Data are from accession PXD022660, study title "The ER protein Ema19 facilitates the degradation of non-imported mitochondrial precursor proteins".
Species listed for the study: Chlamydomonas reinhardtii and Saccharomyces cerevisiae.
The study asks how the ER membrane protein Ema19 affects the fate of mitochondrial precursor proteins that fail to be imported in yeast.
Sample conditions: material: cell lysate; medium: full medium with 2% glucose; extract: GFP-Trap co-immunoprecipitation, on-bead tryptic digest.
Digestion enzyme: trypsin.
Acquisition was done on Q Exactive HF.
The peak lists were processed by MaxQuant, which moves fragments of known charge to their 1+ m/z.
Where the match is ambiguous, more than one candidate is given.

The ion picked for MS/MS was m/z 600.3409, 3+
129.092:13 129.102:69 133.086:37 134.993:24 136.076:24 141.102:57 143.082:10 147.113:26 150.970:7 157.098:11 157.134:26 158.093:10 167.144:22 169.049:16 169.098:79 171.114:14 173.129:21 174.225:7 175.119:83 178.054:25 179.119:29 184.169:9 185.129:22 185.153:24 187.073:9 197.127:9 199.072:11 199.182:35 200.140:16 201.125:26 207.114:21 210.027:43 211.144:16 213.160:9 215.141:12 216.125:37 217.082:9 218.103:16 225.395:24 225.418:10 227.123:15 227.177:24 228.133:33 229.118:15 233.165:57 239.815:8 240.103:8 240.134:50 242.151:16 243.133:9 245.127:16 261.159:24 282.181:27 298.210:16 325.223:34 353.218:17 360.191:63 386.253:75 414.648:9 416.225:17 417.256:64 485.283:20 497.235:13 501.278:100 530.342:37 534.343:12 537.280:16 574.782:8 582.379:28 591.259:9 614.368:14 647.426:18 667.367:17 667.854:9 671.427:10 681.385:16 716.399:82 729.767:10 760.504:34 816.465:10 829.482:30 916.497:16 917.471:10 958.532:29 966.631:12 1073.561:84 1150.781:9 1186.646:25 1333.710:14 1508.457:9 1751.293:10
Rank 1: APAIIFIDELDAIGGKR
Confidence: firm
Calculated monoisotopic mass: 1797.9989 Da
Error: +1.1 ppm
Explained intensity: 36%
Backbone bonds with an ion: 12 of 16
Order not fixed by the main ion series: A1-P2, D11-A12, G14-K16
Ion assignments: {"y_10": 1073.561, "y_1": 175.119, "y_7": 716.399, "b_2": 169.098, "y_4": 417.256, "a_2": 141.102, "b_3": 240.134, "y_5": 530.342, "a_4": 325.223, "internal IGG": 228.133, "y_8": 829.482, "y_9": 958.532, "internal PAI": 282.181, "y_11": 1186.646, "b_4": 353.218, "y_12^2+": 667.367, "internal AIG": 242.151, "y_10^2+": 537.280, "internal AII": 298.210, "y_12": 1333.710, "y_1-17": 158.093}